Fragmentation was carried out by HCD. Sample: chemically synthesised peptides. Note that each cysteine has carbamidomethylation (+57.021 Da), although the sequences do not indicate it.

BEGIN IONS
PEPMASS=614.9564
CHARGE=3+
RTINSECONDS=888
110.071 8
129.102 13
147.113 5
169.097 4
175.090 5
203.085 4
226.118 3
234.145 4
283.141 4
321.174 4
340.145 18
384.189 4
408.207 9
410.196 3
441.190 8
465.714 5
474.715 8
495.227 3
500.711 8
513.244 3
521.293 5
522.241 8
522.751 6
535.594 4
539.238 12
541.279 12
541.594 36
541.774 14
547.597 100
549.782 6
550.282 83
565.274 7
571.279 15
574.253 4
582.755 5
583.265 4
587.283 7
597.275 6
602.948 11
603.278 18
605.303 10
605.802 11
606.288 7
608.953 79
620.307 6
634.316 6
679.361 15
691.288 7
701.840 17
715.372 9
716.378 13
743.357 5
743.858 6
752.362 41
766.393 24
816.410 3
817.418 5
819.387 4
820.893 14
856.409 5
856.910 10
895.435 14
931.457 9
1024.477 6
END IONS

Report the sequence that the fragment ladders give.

The precursor ion at m/z 614.9564 carries charge 3+, so its neutral mass is 1841.847 Da.

Series: y; read from: C-terminus; start: water plus a proton (19.018):
y1 147.113: +128.095 = K
y2 234.145: +87.032 = S
y3 321.174: +87.029 = S
y4 408.207: +87.033 = S
y5 521.293: +113.086 = L/I
y7 679.361: +158.068 = a gap that could be A + S, or G + T
y8 766.393: +87.032 = S
y9 895.435: +129.042 = E
y10 1024.477: +129.042 = E
MH+ exceeds the last y ion by 818.38, corresponding to an unassigned stretch

Reading from the N-terminal end, the b series starts at a proton (1.007):
b2 203.085: +202.078 = a gap that could be A + M, or D + S, or T + T
b3 340.145: +137.060 = H
b4 441.190: +101.045 = T
b6 691.288: +250.098 = a gap that could be S + Y
b7 819.387: +128.099 = K

So far the sequence reads <gap 202.078>HT<gap 250.098>KEES<gap 158.068>LSSSK, with masses in place of the unread parts. I and L are not distinguished.

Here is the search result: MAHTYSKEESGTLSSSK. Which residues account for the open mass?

The gap of 202.078 is MA, calculated 202.078.
The gap of 250.098 is YS, calculated 250.095.
The gap of 158.068 is GT, calculated 158.069.
Peptide mass: 1841.847 Da (calculated).

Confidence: 0.99
Marked peaks: y15^3+ = 547.597; precursor-H2O^3+ = 608.953; y14^2+ = 752.362; y8 = 766.393; b3 = 340.145; y13^2+ = 701.840; y7 = 679.361; y16^3+ = 571.279; y9 = 895.435; y15^2+ = 820.893; y1-H2O = 129.102; b9^2+ = 539.238; y16^2+ isotope = 856.910; y4 = 408.207; imm(H) = 110.071; b8^2+ = 474.715; b4 = 441.190; b6 = 691.288; y10 = 1024.477; y12^2+ = 620.307; y14-NH3^2+ = 743.858; y16^2+ = 856.409; b10^2+ = 582.755; y14-H2O^2+ = 743.357; y1 = 147.113; b8-H2O^2+ = 465.714; a2 = 175.090; y5 = 521.293; y2 = 234.145; b2 = 203.085; y3 = 321.174; b7 = 819.387; b7^2+ = 410.196